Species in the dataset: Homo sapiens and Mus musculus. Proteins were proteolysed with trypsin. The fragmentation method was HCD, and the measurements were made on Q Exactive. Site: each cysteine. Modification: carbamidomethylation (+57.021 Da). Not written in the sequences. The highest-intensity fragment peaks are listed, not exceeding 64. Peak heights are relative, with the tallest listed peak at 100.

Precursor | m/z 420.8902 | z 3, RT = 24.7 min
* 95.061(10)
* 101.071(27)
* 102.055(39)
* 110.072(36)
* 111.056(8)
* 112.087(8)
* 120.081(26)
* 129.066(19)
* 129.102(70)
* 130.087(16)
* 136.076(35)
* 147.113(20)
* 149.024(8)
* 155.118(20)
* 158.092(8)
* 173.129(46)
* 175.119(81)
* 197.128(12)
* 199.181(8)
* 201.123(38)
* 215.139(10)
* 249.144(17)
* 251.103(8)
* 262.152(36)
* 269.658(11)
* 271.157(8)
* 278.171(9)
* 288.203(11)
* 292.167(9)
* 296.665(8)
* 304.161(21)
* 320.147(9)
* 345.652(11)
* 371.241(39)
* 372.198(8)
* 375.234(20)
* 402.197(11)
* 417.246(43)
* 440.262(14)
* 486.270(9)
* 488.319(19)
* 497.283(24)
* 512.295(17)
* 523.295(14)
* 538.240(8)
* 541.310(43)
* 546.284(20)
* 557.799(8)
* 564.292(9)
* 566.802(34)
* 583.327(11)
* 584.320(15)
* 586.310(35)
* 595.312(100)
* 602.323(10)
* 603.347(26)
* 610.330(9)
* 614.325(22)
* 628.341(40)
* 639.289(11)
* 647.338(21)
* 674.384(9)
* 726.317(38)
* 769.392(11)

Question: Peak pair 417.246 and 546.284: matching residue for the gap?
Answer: Observed difference: 129.038. Matching residue: glutamate (E). Residue mass: 129.043.

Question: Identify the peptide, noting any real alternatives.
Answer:
1) AGSRLETEIER - 99%

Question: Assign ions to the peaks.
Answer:
m/z 101.071: a2
m/z 102.055: imm. E
m/z 111.056: b2-H2O
m/z 112.087: imm. R-NH3
m/z 129.066: b2
m/z 158.092: y1-NH3
m/z 175.119: y1
m/z 304.161: y2
m/z 372.198: b4
m/z 417.246: y3
m/z 486.270: SRLE internal
m/z 546.284: y4
m/z 557.799: y9-H2O^2
m/z 566.802: y9^2
m/z 586.310: y10-H2O^2
m/z 595.312: y10^2
m/z 614.325: b6
m/z 647.338: y5

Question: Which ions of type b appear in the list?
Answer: b2, b4 and b6.

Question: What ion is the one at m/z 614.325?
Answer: m/z 614.325 is assigned as b6, that is, the first 6 residues (AGSRLE), charge 1+.

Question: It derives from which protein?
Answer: Tetratricopeptide repeat protein 7B (TTC7B, Q86TV6, Homo sapiens), residues 6 to 16 (other genes whose proteins hold it: 1).